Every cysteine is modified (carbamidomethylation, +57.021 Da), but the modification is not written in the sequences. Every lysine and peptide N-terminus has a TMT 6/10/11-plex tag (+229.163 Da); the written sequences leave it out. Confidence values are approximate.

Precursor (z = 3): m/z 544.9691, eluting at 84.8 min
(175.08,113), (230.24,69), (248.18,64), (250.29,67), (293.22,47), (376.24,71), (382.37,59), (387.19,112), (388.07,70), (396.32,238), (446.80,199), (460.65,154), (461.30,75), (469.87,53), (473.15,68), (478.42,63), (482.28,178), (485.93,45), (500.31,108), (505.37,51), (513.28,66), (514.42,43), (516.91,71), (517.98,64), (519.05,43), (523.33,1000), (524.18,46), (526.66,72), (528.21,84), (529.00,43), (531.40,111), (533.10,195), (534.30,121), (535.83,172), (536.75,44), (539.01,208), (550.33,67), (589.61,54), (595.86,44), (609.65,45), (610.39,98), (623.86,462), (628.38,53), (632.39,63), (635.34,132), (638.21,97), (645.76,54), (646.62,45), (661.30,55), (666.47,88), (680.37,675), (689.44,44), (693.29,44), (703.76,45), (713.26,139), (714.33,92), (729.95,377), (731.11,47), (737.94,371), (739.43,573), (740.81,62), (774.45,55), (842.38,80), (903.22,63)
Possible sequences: {"IRYEEYYLVR": 0.99}
Modified residues: only the fixed ones
Molecular formula: C74[13C]4H118N17[15N]O20
Precursor mass error: -1.2 ppm
Matched intensity: 37%
Bonds covered: 7 of 9
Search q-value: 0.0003
Protein's organism: Paratrimastix pyriformis
Stretches of unproven order: R2-E4
Annotation:
175.08  y(1)+
387.19  y(3)+
396.32  b(4)++
460.65  b(5)++
482.28  b(2)-NH3+
533.10  y(4)-NH3+ or b(6)-H2O++
539.01  prec-H2O+++
550.33  y(4)+
623.86  b(7)++
645.76  y(9)++
680.37  b(8)++
713.26  y(5)+
729.95  b(9)++
842.38  y(6)+

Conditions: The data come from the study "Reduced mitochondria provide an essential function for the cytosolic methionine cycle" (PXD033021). The sample comes from Paratrimastix pyriformis. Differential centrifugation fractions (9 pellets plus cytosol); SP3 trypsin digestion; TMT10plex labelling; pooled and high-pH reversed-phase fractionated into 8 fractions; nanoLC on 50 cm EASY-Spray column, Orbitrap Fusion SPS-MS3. Recorded for this sample: material: cells; tmt channels: differential centrifugation subcellular fractions (LOPIT). Protease for the digest: trypsin. Recorded with CID fragmentation (instrument: Orbitrap Fusion). Fragment masses are of low resolution, good to about 0.5 m/z.